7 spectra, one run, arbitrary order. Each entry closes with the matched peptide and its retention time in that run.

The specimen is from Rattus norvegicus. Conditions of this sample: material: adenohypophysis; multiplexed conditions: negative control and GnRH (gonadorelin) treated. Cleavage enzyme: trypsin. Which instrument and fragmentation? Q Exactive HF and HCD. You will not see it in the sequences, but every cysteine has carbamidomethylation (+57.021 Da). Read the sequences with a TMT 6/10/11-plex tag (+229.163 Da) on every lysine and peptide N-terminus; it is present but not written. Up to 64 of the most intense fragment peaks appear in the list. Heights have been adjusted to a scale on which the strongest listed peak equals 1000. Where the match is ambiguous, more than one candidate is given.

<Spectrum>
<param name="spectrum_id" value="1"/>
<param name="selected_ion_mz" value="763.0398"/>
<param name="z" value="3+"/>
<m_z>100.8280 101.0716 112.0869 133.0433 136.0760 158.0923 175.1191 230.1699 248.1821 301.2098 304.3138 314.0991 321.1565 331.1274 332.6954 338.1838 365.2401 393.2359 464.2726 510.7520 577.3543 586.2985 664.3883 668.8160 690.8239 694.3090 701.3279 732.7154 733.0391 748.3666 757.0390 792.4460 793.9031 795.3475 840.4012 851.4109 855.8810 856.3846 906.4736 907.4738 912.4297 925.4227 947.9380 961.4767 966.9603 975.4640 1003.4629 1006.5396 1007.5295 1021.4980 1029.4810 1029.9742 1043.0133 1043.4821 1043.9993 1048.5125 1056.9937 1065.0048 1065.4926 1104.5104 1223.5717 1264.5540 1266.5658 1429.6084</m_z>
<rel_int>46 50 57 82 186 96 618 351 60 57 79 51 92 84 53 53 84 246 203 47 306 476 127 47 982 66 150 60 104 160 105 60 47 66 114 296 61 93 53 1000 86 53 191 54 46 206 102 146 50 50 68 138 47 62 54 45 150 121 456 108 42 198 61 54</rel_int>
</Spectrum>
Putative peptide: YALSQDVCTYRDFTYR (0.99)
Peak labels:
imm. Q 101.0716
imm. R-NH3 112.0869
imm. C(cam) 133.0433
imm. Y 136.0760
y1-NH3 158.0923
y1 175.1191
intact tag 230.1699
y2-NH3 321.1565
internal SQD 331.1274
y2 338.1838
a1 365.2401
b1 393.2359
b2 464.2726
y7 2+ 510.7520
b3 577.3543
y4 586.2985
b4 664.3883
y10 2+ 690.8239
y5 701.3279
prec-H2O 3+ 757.0390
b5 792.4460
b11 2+ 793.9031
y6-NH3 840.4012
b12 2+ 851.4109
y13 2+ 855.8810
y13 2+ 13C 856.3846
b6 907.4738
y14 2+ 912.4297
y15 2+ 947.9380
b14-NH3 2+ 966.9603
b14 2+ 975.4640
y7-NH3 1003.4629
b7 1006.5396
b15 2+ 1056.9937
y8-NH3 1104.5104
y9-NH3 1264.5540
Recorded at 40.2 min

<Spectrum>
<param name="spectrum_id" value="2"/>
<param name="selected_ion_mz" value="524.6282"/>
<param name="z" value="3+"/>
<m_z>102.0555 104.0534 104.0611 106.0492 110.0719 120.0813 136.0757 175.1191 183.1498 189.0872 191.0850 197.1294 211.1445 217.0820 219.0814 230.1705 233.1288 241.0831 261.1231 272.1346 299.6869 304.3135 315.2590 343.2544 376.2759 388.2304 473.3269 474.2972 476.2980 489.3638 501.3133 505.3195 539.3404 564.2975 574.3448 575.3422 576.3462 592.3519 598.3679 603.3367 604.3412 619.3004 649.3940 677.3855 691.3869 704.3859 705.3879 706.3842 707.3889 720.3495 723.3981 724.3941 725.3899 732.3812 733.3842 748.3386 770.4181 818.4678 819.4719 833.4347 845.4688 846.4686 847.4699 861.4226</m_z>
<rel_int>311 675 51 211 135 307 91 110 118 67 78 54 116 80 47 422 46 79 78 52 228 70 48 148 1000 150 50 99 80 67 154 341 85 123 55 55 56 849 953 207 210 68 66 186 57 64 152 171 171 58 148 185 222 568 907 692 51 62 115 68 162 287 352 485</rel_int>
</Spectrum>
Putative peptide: EMEELIPLVNR (0.99)
Peak labels:
imm. E 102.0555
imm. M 104.0534
y1 175.1191
intact tag 230.1705
y2-NH3 272.1346
y5 2+ 299.6869
y3 388.2304
y4 501.3133
y5 598.3679
b3 619.3004
b4 748.3386
b5 861.4226
Recorded at 47.9 min

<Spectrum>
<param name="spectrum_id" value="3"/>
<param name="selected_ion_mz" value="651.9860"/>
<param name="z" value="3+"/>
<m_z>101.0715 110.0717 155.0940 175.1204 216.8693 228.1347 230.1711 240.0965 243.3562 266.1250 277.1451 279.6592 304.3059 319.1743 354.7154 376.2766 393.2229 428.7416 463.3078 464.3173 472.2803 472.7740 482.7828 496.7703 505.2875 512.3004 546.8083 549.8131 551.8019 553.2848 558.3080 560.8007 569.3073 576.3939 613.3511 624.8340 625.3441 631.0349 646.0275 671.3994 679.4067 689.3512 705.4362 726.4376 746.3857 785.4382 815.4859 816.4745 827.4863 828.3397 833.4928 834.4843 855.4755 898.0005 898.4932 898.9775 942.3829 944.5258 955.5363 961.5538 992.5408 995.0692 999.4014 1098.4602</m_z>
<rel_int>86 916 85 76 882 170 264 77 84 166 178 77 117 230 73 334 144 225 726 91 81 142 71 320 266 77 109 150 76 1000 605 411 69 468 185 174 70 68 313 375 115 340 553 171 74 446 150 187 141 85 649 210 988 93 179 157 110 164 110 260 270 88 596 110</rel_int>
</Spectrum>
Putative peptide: NVDLNAVGNCDPHSGR (0.99)
Peak labels:
imm. H 110.0717
y1 175.1204
internal AVG 228.1347
intact tag 230.1711
y5 2+ 277.1451
y3 319.1743
y5 553.2848
b3 558.3080
b4 671.3994
b5 785.4382
y7 828.3397
y8 942.3829
b7 955.5363
y9 999.4014
y10 1098.4602
Further peaks fit a co-eluting peptide: GPGATLEHQQEISK (3+), giving y1 376.2766, y2 463.3078, b4 512.3004, y3 576.3939, b5 613.3511, y4 705.4362, b6 726.4376, y5 833.4928, b7 855.4755, y6 961.5538, b8 992.5408
Recorded at 24.3 min

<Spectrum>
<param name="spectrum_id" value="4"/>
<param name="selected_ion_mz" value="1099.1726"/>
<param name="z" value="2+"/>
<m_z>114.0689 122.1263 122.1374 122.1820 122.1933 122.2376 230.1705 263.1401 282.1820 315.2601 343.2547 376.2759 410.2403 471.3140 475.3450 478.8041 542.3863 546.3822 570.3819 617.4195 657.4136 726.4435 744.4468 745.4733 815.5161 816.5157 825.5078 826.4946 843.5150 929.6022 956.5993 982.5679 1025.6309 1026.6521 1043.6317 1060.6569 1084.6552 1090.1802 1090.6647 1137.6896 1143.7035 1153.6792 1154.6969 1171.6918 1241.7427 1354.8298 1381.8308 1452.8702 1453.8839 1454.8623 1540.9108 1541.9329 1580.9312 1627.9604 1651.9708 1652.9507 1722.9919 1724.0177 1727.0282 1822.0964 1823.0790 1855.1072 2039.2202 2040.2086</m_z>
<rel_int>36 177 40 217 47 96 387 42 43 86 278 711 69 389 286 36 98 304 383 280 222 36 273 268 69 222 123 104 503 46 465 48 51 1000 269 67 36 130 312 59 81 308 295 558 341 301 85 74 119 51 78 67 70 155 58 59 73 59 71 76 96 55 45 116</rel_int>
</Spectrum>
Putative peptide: LQVSSVLSQPLAQAAVK (0.99)
Peak labels:
intact tag 230.1705
internal PLA 282.1820
a1 315.2601
b1 343.2547
y1 376.2759
internal QPLA 410.2403
b2 471.3140
y2 475.3450
a3 542.3863
y3 546.3822
b3 570.3819
y4 617.4195
b4 657.4136
b5 744.4468
y5 745.4733
a6 815.5161
y6 816.5157
b6-H2O 825.5078
b6-NH3 826.4946
b6 843.5150
y7 929.6022
b7 956.5993
y8 1026.6521
b8 1043.6317
prec-NH3 2+ 1090.6647
y9-NH3 1137.6896
b9-H2O 1153.6792
b9 1171.6918
y10 1241.7427
y11 1354.8298
b11 1381.8308
b12 1452.8702
y12 1453.8839
b13 1580.9312
y14 1627.9604
b14 1651.9708
b15 1722.9919
y15 1727.0282
Recorded at 48.5 min

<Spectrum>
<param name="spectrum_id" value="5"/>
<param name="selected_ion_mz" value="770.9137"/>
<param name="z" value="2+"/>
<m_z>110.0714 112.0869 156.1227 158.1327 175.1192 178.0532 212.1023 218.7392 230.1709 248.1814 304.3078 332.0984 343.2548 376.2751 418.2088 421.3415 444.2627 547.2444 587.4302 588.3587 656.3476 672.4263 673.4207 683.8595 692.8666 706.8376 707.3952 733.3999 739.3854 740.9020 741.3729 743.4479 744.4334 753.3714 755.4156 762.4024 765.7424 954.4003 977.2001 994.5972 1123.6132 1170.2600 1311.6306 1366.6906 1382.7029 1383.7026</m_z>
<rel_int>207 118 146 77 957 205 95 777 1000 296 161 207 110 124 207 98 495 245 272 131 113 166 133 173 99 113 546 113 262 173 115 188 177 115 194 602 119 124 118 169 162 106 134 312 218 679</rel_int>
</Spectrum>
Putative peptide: KFMEENER (0.90)
Peak labels:
imm. R-NH3 112.0869
y1 175.1192
intact tag 230.1709
y3 418.2088
y4 547.2444
b1 587.4302
b7 2+ 683.8595
prec-NH3 2+ 762.4024
y7 954.4003
b4 994.5972
b5 1123.6132
b7 1366.6906
Recorded at 21.7 min

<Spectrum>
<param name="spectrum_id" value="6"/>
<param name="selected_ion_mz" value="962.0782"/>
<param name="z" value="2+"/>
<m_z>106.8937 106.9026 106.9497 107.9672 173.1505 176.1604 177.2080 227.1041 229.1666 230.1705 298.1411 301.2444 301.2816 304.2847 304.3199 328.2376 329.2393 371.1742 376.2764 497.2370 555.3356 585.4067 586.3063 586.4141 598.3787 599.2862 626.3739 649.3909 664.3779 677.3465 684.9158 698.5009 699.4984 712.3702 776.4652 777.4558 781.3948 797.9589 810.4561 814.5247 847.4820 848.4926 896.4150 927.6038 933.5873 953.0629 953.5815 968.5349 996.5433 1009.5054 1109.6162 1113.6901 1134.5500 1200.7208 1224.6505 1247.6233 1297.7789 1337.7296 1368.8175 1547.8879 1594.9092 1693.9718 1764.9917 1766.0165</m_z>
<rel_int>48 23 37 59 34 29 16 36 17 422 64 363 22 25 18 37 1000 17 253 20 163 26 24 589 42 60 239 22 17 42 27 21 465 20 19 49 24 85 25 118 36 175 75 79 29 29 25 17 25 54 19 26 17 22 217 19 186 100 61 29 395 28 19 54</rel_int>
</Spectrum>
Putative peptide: VPEAPSWLDLPIK (0.99)
Peak labels:
internal PE 227.1041
intact tag 230.1705
internal PEA 298.1411
a1 301.2444
b1 329.2393
internal PSW 371.1742
y1 376.2764
b3 555.3356
y3 586.4141
a4 598.3787
internal PSWLD 599.2862
b4 626.3739
y9 2+ 649.3909
y10 2+ 684.9158
y4 699.4984
internal PSWLDL 712.3702
y12 2+ 797.9589
b6 810.4561
y5 814.5247
y6 927.6038
prec-H2O 2+ 953.0629
b7 996.5433
b8 1109.6162
y7 1113.6901
y8 1200.7208
b9 1224.6505
y9 1297.7789
b10 1337.7296
y10 1368.8175
y12 1594.9092
Recorded at 52.3 min

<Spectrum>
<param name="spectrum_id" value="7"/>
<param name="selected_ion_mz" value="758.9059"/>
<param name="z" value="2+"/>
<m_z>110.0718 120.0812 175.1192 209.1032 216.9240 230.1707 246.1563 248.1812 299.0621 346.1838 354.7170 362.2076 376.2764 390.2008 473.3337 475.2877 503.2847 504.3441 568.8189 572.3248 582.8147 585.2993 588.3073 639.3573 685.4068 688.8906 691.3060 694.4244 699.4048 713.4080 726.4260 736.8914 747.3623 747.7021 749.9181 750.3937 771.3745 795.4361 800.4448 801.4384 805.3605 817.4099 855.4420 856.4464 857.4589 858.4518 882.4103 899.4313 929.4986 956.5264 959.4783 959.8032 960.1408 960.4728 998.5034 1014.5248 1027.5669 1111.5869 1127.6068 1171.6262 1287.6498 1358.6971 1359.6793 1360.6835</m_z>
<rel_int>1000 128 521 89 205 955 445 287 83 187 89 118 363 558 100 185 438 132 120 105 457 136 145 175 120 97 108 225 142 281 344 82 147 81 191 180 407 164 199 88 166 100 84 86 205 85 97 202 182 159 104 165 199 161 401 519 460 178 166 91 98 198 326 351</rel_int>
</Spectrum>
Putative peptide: CLPVTELENGR (0.99)
Peak labels:
y1 175.1192
intact tag 230.1707
y3 346.1838
a1 362.2076
b1 390.2008
a2 475.2877
b2 503.2847
y5 588.3073
b4 699.4048
prec-NH3 2+ 750.3937
b6 929.4986
y9 1014.5248
y10 1127.6068
b8 1171.6262
Recorded at 37.2 min